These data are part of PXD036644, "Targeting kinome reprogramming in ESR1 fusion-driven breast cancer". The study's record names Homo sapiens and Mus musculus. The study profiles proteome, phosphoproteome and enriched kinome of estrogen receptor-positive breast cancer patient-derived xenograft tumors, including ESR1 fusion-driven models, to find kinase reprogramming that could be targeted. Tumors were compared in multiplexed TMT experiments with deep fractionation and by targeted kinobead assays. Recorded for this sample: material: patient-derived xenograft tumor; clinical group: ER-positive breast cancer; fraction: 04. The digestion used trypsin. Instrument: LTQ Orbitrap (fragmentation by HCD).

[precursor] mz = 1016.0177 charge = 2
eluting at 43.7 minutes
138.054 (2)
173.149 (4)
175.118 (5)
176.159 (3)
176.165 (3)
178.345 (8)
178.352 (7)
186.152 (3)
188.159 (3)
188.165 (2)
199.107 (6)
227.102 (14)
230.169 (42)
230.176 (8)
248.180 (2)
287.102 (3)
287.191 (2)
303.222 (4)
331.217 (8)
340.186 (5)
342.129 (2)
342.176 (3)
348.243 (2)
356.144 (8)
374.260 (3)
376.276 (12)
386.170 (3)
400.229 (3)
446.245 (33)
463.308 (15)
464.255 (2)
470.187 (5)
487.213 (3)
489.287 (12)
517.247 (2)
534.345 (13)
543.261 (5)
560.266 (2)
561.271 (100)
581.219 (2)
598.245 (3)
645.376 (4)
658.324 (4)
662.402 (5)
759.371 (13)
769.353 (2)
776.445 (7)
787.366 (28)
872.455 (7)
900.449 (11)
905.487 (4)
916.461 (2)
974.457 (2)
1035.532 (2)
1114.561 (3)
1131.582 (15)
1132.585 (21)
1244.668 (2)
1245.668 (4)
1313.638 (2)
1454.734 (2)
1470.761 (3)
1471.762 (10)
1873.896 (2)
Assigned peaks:
| m/z | ion |
|---|---|
| 376.276 | y1 +K(+229.16) |
| 463.308 | y2 +S |
| 534.345 | y3 +A |
| 662.402 | y4 +Q |
| 776.445 | y5 +N |
| 905.487 | y6 +E |
| 1131.582 | y8 +PE |
| 1244.668 | y9 +L |
| 1470.761 | y11 +PE |
| 331.217 | b1 +(+229.16)-T |
| 446.245 | b2 +D |
| 561.271 | b3 +D |
| 658.324 | b4 +P |
| 787.366 | b5 +E |
| 900.449 | b6 +L |
| 645.376 | y4-NH3 |
| 1114.561 | y8-NH3 |
| 543.261 | b3-H2O |
| 769.353 | b5-H2O |
| 303.222 | a1 |
| 759.371 | a5 |
| 872.455 | a6 |
| 199.107 | int(PE-CO) |
| 227.102 | int(PE) |
| 340.186 | int(PEL) |
| 342.129 | int(DPE) |
| 356.144 | int(PEE) |
| 470.187 | int(PEEN) |
| 598.245 | int(PEENQ) |
| 230.169 | cleaved tag |
| 1132.585 | y8 M+1 |
Best hit: (+229.16)-TDDPELPEENQASK(+229.16) (prob. 99%)
Elemental formula: C80[13C]8H141N19[15N]2O33
Calculated monoisotopic mass: 2030.0210 Da
Mass error: -0.1 ppm
Residues whose order the peaks leave open: P7-E8